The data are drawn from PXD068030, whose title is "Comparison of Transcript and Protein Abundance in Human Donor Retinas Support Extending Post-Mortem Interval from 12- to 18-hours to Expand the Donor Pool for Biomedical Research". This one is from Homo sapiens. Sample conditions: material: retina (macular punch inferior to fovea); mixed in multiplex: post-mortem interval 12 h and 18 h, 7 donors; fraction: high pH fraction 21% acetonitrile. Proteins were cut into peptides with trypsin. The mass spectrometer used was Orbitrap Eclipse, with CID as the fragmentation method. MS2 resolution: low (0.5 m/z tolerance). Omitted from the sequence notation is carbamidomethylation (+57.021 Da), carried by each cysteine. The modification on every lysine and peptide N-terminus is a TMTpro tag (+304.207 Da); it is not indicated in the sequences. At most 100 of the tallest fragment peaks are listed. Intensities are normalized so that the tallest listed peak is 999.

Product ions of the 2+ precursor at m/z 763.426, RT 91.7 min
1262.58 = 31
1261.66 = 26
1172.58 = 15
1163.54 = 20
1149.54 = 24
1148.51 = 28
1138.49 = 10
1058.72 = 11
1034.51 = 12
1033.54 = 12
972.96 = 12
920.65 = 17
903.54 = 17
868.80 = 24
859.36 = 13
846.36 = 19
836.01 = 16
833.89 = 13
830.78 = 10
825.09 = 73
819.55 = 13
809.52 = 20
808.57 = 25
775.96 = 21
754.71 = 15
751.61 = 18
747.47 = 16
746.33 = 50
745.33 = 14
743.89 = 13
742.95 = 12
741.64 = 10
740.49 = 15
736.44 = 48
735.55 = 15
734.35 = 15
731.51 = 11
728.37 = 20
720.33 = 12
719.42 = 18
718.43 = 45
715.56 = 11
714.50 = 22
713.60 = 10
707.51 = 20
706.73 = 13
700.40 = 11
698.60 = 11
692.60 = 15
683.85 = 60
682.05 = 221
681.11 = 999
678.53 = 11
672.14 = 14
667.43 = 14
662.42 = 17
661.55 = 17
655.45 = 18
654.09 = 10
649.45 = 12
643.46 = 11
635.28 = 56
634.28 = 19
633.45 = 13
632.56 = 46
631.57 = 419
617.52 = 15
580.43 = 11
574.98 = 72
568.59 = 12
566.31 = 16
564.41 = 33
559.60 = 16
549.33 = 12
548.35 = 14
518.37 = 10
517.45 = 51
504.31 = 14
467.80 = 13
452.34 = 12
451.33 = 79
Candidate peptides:
* NVTVTDVDIVF | 85%
Formula: C63[13C]7H113N13[15N]2O22; Monoisotopic mass: 1524.8360 Da; Share of listed intensity explained: 6%; From protein: Tubulin polymerization-promoting protein (TPPP, O94811); Taxon: Homo sapiens; Observed mass: 1524.837 Da; Specificity: one end was not made by the enzyme; Order not shown by the fragments: N1-V4, D6-D8, V10-F11
Fragment annotation: y6 707.51 | b4 718.43 | b4 13C 719.42 | y7 808.57 | b8 1148.51 | b8 13C 1149.54 | b9 1261.66